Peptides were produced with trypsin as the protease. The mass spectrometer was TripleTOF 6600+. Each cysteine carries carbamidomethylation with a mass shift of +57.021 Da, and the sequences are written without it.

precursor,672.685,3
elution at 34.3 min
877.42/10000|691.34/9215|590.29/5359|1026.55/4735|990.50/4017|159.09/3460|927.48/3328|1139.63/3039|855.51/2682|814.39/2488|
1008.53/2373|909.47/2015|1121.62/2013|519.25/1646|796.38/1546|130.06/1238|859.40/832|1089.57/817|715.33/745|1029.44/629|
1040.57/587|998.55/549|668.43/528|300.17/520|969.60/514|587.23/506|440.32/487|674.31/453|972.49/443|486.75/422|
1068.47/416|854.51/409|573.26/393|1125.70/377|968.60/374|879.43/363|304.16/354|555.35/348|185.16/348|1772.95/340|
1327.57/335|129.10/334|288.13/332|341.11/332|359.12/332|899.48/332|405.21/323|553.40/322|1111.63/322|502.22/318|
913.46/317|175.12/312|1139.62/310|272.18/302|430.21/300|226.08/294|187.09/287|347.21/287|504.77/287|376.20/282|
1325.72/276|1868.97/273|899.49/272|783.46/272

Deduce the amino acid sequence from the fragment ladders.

With m/z 672.685 and charge 3+, the precursor has a neutral mass of 2015.033 Da.

y ions read from the C-terminal end; the starting point is water plus a proton (19.018):
y1 175.12: +156.10 = R
y2 304.16: +129.04 = E
y3 405.21: +101.05 = T
y4 519.25: +114.04 = N
y5 590.29: +71.04 = A
y6 691.34: +101.05 = T
y7 877.42: +186.08 = W
y8 990.50: +113.08 = L/I
y9 1089.57: +99.07 = V
y ion 1772.95: +683.38 = a gap, not read here
Last y ion to MH+: 243.09 = possibly D + Q, or E + N, or G + W (order not shown)

The b ions, taken from the N-terminus, build up from a proton (1.007):
b ion 359.12: +358.11 = a gap, not read here
b ion 587.23: +228.11 = possibly D + L/I, or E + V, or M + P (order not shown)
b ion 715.33: +128.10 = K
b ion 814.39: +99.06 = V
b ion 927.48: +113.09 = L/I
b ion 1026.55: +99.07 = V
b ion 1139.63: +113.08 = L/I
b ion 1325.72: +186.09 = W

Joining the ladders at b 359.12 and y 1772.95: 115.02 = D

What the steps support is [243.09]D[228.11]KVLVLWTANTER; they leave the rest open. Mass does not tell L from I, so L stands for either.

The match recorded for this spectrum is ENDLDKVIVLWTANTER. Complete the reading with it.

Gap 243.09 -> EN (243.086)
Gap 228.11 -> LD (228.111)
The peptide's calculated mass is 2015.032 Da.

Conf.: high, 99%
Fragment ions: 159.09: imm(W), 175.12: y1, 226.08: b2-H2O, 272.18: internal LW-CO, 288.13: internal WT, 300.17: internal LW, 304.16: y2, 341.11: b3-H2O, 359.12: b3, 405.21: y3, 430.21: y7-H2O++, 440.32: internal KVIV, 486.75: y8-H2O++, 502.22: y4-NH3, 504.77: b9-H2O++, 519.25: y4, 573.26: y5-NH3, 587.23: b5, 590.29: y5, 674.31: y6-NH3, 691.34: y6, 715.33: b6, 796.38: b7-H2O, 814.39: b7, 859.40: y7-H2O, 877.42: y7, 899.49: a8, 909.47: b8-H2O, 927.48: b8, 972.49: y8-H2O, 990.50: y8, 998.55: a9, 1008.53: b9-H2O, 1026.55: b9, 1089.57: y9, 1121.62: b10-H2O, 1139.63: b10, 1325.72: b11, 1772.95: y15, 1868.97: y16-H2O